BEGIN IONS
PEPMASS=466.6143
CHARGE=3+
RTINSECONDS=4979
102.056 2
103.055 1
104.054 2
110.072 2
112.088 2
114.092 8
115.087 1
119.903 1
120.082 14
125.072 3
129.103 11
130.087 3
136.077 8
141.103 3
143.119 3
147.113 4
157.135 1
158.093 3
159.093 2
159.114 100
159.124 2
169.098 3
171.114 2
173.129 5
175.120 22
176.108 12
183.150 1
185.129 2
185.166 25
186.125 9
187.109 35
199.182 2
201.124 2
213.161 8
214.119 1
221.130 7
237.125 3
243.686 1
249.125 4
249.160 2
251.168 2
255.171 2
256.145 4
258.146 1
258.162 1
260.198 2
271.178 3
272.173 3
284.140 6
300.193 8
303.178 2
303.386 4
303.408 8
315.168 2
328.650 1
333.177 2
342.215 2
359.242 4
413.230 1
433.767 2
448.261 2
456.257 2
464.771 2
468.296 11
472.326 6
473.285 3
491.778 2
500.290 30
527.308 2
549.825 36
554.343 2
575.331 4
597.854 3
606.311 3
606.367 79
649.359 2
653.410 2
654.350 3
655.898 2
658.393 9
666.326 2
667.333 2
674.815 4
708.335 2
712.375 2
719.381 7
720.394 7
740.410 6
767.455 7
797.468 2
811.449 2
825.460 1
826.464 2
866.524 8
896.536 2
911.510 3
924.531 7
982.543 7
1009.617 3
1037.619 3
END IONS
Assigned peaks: {"102.056": "Imm-E", "112.088": "Imm-R-17", "143.119": "VA-28 internal", "157.135": "IA-28 internal", "158.093": "y1-17", "159.114": "a2", "169.098": "b2-18", "171.114": "VA internal", "175.120": "y1", "185.129": "IA internal", "185.166": "VL-28 internal", "187.109": "b2", "213.161": "VL internal", "271.178": "y2-17", "300.193": "b3", "342.215": "y3-17", "359.242": "y3", "456.257": "y8-17(2+)", "464.771": "y8(2+)", "472.326": "y4", "491.778": "y9-17(2+)", "500.290": "y9(2+)", "549.825": "y10(2+)", "597.854": "y11-17(2+)", "606.367": "y11(2+)", "655.898": "y12(2+)", "658.393": "y6", "797.468": "b8", "911.510": "y8-17", "982.543": "y9-17"}
Suggested sequence: SVLVANRGEIAIR [99%]
Modified residues: none | Chemical formula: C60H108N20O18 | Monoisotopic mass: 1396.8150 Da | Explained intensity: 61% | Bond coverage: 10 of 12 | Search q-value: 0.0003 | Measured neutral mass: 1396.821 Da

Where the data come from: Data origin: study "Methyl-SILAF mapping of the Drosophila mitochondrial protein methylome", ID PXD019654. Taxon: Drosophila melanogaster. Peptides were produced with trypsin as the protease. The experiment used HCD for fragmentation.